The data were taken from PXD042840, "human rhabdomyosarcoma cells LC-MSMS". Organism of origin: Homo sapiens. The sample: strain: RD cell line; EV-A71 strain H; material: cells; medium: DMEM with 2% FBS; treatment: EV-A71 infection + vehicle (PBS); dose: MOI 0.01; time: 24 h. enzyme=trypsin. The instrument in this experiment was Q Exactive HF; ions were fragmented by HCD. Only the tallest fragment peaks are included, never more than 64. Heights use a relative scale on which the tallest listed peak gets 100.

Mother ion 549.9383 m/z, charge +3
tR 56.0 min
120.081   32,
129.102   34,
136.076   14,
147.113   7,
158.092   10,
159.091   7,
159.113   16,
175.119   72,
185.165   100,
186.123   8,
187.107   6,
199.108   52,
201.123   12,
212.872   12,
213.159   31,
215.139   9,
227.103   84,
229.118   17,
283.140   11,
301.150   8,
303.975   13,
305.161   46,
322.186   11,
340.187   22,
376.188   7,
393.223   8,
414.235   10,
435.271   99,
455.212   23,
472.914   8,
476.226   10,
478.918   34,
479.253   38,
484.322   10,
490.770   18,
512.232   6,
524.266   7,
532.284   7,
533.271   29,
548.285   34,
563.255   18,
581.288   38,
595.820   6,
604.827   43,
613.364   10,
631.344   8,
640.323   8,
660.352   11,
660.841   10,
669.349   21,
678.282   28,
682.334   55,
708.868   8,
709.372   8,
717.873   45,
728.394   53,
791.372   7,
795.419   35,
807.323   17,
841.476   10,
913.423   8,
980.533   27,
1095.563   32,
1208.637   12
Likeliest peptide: RLTLEDLEDSWDR [99%]
Chemical formula: C70H110N20O26
Mass error: +1.9 ppm
Bonds covered: 9 of 12
Protein match: Pre-mRNA-processing-splicing factor 8 (PRPF8, Q6P2Q9)
Position in protein: 1402-1414
Protein's organism: Homo sapiens
Precursor neutral mass: 1646.793 Da
Order taken from the database: R1-T3, W11-D12
Matched peaks:
120.081   32 (?),
129.102   34 (?),
136.076   14 (?),
147.113   7 (?),
158.092   10 (y1-NH3),
159.091   7 (W immonium),
159.113   16 (?),
175.119   72 (y1),
185.165   100 (?),
186.123   8 (b3²⁺),
187.107   6 (?),
199.108   52 (?),
201.123   12 (?),
212.872   12 (?),
213.159   31 (?),
215.139   9 (?),
227.103   84 (?),
229.118   17 (?),
283.140   11 (?),
301.150   8 (?),
303.975   13 (?),
305.161   46 (?),
322.186   11 (?),
340.187   22 (?),
376.188   7 (?),
393.223   8 (?),
414.235   10 (?),
435.271   99 (?),
455.212   23 (?),
472.914   8 (?),
476.226   10 (y3),
478.918   34 (?),
479.253   38 (?),
484.322   10 (b4),
490.770   18 (?),
512.232   6 (?),
524.266   7 (?),
532.284   7 (?),
533.271   29 (?),
548.285   34 (?),
563.255   18 (y4),
581.288   38 (?),
595.820   6 (?),
604.827   43 (?),
613.364   10 (b5),
631.344   8 (?),
640.323   8 (?),
660.352   11 (?),
660.841   10 (?),
669.349   21 (?),
678.282   28 (y5),
682.334   55 (?),
708.868   8 (?),
709.372   8 (?),
717.873   45 (?),
728.394   53 (b6),
791.372   7 (?),
795.419   35 (?),
807.323   17 (y6),
841.476   10 (b7),
913.423   8 (?),
980.533   27 (?),
1095.563   32 (?),
1208.637   12 (?)